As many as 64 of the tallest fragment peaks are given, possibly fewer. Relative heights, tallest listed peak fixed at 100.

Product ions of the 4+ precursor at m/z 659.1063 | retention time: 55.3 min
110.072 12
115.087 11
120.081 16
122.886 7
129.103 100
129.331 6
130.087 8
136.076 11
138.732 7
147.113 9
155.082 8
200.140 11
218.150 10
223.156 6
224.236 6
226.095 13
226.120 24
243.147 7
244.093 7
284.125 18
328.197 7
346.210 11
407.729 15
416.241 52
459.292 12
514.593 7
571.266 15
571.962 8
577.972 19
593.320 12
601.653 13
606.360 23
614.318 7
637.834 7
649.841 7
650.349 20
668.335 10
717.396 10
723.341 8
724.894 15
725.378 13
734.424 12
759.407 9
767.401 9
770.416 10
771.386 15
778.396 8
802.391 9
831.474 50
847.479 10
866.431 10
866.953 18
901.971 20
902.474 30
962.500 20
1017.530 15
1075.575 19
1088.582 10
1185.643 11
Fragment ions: 147.113 (y1 +K), 218.150 (y2 +A), 346.210 (y3 +Q), 459.292 (y4 +I), 606.360 (y5 +F), 734.424 (y6 +Q), 831.474 (y7 +P), 416.241 (y7(2+)), 1017.530 (y9 +DA), 1088.582 (y10 +A), 1185.643 (y11 +P), 593.320 (y11(2+)), 200.140 (b2 +AK), 770.416 (b7), 668.335 (b11(2+)), 724.894 (b12(2+) +L), 866.431 (b15(2+) +PAD), 577.972 (b15(3+)), 901.971 (b16(2+) +A), 601.653 (b16(3+)), 129.103 (y1-18), 130.087 (y1-17), 328.197 (y3-18), 717.396 (y6-17), 407.729 (y7-17(2+)), 226.120 (internal PQ), 243.147 (internal KN), 244.093 (internal NE), 284.125 (internal PAD), 110.072 (immonium H), 120.081 (immonium F), 136.076 (immonium Y), 902.474 (b16(2+)+i)
Ranking: {"AKNEDVIHKYHLPADAPQFIQAK": "very strong"}
Modified residues: none
Mass error: +7.6 ppm
Share of listed intensity explained: 69%
Bonds covered: 14 of 22
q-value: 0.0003

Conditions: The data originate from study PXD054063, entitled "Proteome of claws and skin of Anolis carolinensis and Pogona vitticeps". Species listed for the study: Anolis carolinensis and Pogona vitticeps. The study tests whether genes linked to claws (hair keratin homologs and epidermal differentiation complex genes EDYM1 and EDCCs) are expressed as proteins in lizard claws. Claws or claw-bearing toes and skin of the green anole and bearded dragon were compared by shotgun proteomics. Experimental condition: material: back skin. The sample was digested using trypsin. Precursors were fragmented using HCD; instrument: Orbitrap Exploris 480.